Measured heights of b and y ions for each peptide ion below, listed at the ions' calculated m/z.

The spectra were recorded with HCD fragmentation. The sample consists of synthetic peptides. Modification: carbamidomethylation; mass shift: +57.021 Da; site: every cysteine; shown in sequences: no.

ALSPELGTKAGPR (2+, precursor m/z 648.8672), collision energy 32
[175.119, 1][y1] [185.128, 19][b2] [272.160, 9][b3] [329.193, 5][y3] [400.230, 13][y4] [464.764, 6][y9++]
[498.256, 3][b5] [513.291, 100][y10++] [528.325, 4][y5] [556.807, 64][y11++] [613.349, 3][y12++] [629.373, 5][y6]
[686.394, 35][y7] [799.478, 23][y8] [928.521, 11][y9] [1025.574, 37][y10] [1112.606, 14][y11]

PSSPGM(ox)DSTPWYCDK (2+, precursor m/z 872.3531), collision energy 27
[147.113, 7][y1] [185.092, 7][b2] [262.140, 9][y2] [272.124, 15][b3] [369.177, 1][b4] [422.170, 24][y3]
[426.198, 1][b5] [573.234, 2][b6] [585.234, 19][y4] [586.240, 2][y9++] [659.758, 3][y10++] [688.261, 8][b7]
[736.795, 100][y12++] [771.313, 20][y5] [775.293, 2][b8] [780.311, 49][y13++] [823.827, 3][y14++] [868.366, 55][y6]
[876.340, 8][b9] [969.413, 7][y7] [1056.446, 14][y8] [1159.472, 4][b11] [1171.472, 10][y9] [1318.508, 4][y10]
[1322.536, 3][b12] [1375.529, 6][y11] [1472.582, 22][y12] [1559.614, 3][y13] [1597.593, 2][b14] [1646.646, 3][y14]

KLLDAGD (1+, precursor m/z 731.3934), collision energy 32
[134.045, 7][y1] [191.066, 16][y2] [242.186, 17][b2] [262.103, 45][y3] [355.270, 90][b3] [377.130, 23][y4]
[470.297, 100][b4] [490.214, 46][y5] [541.334, 86][b5] [598.356, 29][b6] [603.298, 17][y6]